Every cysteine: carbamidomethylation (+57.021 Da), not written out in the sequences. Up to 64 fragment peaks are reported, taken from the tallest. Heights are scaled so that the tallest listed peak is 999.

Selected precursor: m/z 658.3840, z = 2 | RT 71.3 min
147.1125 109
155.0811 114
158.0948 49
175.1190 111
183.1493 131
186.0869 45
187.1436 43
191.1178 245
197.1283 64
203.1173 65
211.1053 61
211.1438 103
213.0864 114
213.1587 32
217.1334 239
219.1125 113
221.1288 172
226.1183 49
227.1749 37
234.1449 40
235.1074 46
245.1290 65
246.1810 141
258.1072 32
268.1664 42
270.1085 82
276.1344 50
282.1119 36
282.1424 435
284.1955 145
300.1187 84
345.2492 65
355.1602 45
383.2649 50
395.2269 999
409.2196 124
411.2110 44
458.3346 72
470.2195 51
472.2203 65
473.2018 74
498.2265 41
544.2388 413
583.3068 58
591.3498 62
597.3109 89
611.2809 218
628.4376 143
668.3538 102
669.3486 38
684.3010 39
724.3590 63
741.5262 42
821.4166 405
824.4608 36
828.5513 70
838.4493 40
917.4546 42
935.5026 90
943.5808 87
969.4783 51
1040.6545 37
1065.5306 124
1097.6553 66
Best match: AFGPDSLGILVVK [99%]
Formula: C62H102N14O17
Calculated mass: 1314.7547 Da
Precursor mass error: -1.0 ppm
Share of listed intensity explained: 17%
Bonds covered: 10 of 12
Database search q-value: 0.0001
Protein's organism: Madurella mycetomatis
Neutral mass: 1314.753 Da
Identified fragments:
y1: 147.1125
a2: 191.1178
b2: 219.1125
y2: 246.1810
b3: 276.1344
y3: 345.2492
y4: 458.3346
y6: 628.4376
y7: 741.5262
y8: 828.5513
y9: 943.5808
y11: 1097.6553
Likely also present: TFPFPISDSFR [z=2] - y1 175.1190, y3 409.2196, y5 611.2809, y6 724.3590, y7 821.4166, y9 1065.5306

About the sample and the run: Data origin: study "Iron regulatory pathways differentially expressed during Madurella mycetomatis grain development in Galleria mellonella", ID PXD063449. Organism: Madurella mycetomatis. Sample details: strain: MM55; material: mycelia; treatment: iron limitation; time: 7 days; medium: iron-deplete yeast nitrogen base with glucose and glutamine, pH 6.5; extract: SDS lysate, FASP tryptic digest. The protease here was trypsin. Instrument and fragmentation method: Q Exactive, HCD.